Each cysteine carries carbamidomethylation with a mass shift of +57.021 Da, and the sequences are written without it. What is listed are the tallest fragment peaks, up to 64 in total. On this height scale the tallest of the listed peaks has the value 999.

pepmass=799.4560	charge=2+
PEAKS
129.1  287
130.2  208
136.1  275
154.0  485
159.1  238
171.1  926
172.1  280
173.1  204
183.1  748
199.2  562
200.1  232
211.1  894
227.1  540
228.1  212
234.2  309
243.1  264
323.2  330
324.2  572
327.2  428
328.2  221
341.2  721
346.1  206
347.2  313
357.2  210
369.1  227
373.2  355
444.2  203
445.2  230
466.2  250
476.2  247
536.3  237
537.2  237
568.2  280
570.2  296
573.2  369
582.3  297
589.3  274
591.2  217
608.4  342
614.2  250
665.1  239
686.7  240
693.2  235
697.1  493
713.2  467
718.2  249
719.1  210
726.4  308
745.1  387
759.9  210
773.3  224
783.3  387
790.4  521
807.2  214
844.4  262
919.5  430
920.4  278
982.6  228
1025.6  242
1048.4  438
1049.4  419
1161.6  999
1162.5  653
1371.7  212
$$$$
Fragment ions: [(129.1, "y1-H2O"), (199.2, "a2"), (227.1, "b2"), (234.2, "y2"), (324.2, "b3"), (347.2, "y3"), (476.2, "y4"), (589.3, "y5"), (773.3, "y7-NH3"), (919.5, "y8"), (920.4, "y8 isotope"), (1048.4, "y9"), (1161.6, "y10"), (1162.5, "y10 isotope"), (1371.7, "y12")]
Candidate peptides:
- LIPLLEESNLELSK: 0.99
Molecular formula: C72H124N16O24
Mass error: +0.0 ppm
Bond coverage: 9 of 13
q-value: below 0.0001
Precursor neutral mass: 1596.897 Da
Order not fixed by the main ion series: E7-N9, S13-K14

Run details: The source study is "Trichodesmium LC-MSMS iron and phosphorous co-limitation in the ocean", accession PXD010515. Organism: Trichodesmium erythraeum IMS101. Conditions of this sample: strain: IMS101. Enzyme: trypsin. Source instrument: Orbitrap Fusion. MS2 resolution: low (0.5 m/z tolerance).